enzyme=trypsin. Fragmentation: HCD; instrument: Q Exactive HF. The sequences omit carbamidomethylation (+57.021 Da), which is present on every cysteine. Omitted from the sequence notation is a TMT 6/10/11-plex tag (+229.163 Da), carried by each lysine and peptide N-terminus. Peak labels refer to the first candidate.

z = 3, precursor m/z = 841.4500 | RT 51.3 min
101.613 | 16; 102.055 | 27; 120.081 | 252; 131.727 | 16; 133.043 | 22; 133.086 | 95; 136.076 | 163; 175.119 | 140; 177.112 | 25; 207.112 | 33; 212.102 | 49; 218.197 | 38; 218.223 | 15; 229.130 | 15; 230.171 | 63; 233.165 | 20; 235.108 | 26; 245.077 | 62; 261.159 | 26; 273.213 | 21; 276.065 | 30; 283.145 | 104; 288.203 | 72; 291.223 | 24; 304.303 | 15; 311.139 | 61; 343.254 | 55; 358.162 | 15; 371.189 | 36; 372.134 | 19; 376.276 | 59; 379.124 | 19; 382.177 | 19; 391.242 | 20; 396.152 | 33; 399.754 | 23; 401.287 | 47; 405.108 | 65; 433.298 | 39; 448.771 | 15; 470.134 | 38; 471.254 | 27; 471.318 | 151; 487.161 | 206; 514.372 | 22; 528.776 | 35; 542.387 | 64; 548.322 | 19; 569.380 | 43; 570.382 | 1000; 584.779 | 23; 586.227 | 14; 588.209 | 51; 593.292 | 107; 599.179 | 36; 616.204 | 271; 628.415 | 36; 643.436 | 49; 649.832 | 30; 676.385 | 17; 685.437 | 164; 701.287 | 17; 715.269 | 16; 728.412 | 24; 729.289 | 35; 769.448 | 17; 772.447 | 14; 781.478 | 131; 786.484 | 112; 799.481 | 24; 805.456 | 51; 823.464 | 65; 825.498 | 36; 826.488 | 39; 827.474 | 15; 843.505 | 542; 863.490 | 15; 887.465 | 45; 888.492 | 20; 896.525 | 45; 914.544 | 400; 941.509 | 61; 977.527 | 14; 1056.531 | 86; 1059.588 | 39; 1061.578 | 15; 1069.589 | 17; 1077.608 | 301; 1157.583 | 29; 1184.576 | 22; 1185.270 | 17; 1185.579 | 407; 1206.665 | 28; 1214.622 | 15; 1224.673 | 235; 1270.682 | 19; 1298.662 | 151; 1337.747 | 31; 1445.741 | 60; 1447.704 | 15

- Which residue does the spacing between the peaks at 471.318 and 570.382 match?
  The peaks are 99.064 apart, matching valine (V) with residue mass 99.068.

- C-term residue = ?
  Arginine, R.

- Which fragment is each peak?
  175.119 -> y1+ | 288.203 -> y2+ | 401.287 -> y3+ | 514.372 -> y4+ | 628.415 -> y5+ | 685.437 -> y6+ | 786.484 -> y7+ | 843.505 -> y8+ | 914.544 -> y9+ | 1077.608 -> y10+ | 1224.673 -> y11+ | 343.254 -> b1+ | 471.318 -> b2+ | 570.382 -> b3+ | 781.478 -> b5+ | 941.509 -> b6+ | 1056.531 -> b7+ | 1185.579 -> b8+ | 1298.662 -> b9+ | 1445.741 -> b10+ | 825.498 -> y8-H2O+ | 896.525 -> y9-H2O+ | 448.771 -> y9-H2O++ | 1059.588 -> y10-H2O+ | 1206.665 -> y11-H2O+ | 542.387 -> a3+ | 1157.583 -> a8+ | 207.112 -> int. YA-CO | 212.102 -> int. PN | 233.165 -> int. IF-CO | 235.108 -> int. YA | 245.077 -> int. DE | 261.159 -> int. IF | 276.065 -> int. CD | 283.145 -> int. FY-CO | 311.139 -> int. FY | 358.162 -> int. DEI | 372.134 -> int. PNC | 382.177 -> int. FYA | 405.108 -> int. CDE | 487.161 -> int. PNCD | 616.204 -> int. PNCDE | 729.289 -> int. PNCDEI | 102.055 -> imm(E) | 120.081 -> imm(F) | 133.043 -> imm(C(cam)) | 136.076 -> imm(Y) | 230.171 -> tag ion

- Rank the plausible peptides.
  IQVPNCDEIFYAGTGNLLLR
Confidence: high

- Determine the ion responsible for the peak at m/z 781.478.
  At m/z 781.478 the ion is b5+, which denotes the first 5 residues (IQVPN), charge 1+.

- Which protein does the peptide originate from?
  Coatomer subunit alpha (Copa, G3V6T1), residues 451 to 470.